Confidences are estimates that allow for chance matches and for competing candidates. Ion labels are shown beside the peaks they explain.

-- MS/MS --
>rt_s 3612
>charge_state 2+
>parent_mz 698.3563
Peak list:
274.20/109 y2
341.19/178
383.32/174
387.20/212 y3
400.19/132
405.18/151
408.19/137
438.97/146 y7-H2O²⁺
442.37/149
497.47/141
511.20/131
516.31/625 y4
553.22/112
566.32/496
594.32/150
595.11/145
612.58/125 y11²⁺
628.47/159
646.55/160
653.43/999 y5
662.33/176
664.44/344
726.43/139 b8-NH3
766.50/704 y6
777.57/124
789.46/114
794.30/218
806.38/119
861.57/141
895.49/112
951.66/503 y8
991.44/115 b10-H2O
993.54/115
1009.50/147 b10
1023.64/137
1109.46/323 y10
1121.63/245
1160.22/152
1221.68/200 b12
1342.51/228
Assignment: GDNSAGQLHEIVR, probability 0.99
PTMs: none | Chemical formula: C57H94N20O21 | Theoretical neutral mass: 1394.6902 Da | Precursor mass error: +5.6 ppm | Explained intensity: 48% | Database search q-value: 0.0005 | Neutral mass: 1394.698 Da

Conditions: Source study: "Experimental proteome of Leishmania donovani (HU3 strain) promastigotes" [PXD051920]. In terms of species, the sample is from Leishmania donovani. Digestion was done with trypsin. The instrument was LTQ Orbitrap Velos. Fragment m/z values are accurate only to about 0.5.